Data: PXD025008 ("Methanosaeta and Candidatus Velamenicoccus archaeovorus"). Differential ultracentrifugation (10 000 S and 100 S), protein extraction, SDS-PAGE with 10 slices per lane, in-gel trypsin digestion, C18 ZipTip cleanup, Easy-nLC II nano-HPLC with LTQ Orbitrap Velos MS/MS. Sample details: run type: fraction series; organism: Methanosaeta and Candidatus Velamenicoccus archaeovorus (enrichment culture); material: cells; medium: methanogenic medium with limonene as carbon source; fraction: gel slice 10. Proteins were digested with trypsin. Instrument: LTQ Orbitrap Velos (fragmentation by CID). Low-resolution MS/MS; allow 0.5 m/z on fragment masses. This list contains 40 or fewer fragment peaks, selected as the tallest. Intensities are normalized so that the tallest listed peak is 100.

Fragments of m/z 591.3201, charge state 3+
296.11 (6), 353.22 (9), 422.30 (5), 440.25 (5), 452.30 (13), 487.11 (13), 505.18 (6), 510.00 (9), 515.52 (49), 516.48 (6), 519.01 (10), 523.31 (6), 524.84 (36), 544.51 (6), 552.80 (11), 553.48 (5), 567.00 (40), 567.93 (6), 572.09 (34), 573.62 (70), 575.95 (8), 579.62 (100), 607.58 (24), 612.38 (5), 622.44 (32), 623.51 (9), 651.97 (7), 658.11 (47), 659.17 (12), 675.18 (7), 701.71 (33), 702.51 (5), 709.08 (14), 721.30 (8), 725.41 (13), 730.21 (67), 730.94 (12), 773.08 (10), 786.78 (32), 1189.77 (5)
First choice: EALGSTAIGHNVGIPHAK [almost certain]
Modified residues: none | Molecular formula: C77H126N24O24 | Theoretical neutral mass: 1770.9377 Da | Explained intensity: 63% | Bond coverage: 10 of 17 | Observed mass: 1770.938 Da
Identified fragments: {"y4": 452.30, "y6": 622.44, "y10(2+)": 515.52, "y11(2+)": 572.09, "y12(2+)": 607.58, "y13(2+)": 658.11, "y14(2+)": 701.71, "y15(2+)": 730.21, "y16(2+)": 786.78, "y16(3+)": 524.84, "b12(2+)": 575.95, "b15(2+)": 709.08, "b3-18": 296.11, "b4-18": 353.22, "b5-18": 440.25, "b7-18": 612.38, "b8-18": 725.41, "b12-18(2+)": 567.00, "b14-18(2+)": 651.97, "y9(2+) or y15(3+)": 487.11, "y6 M+1": 623.51}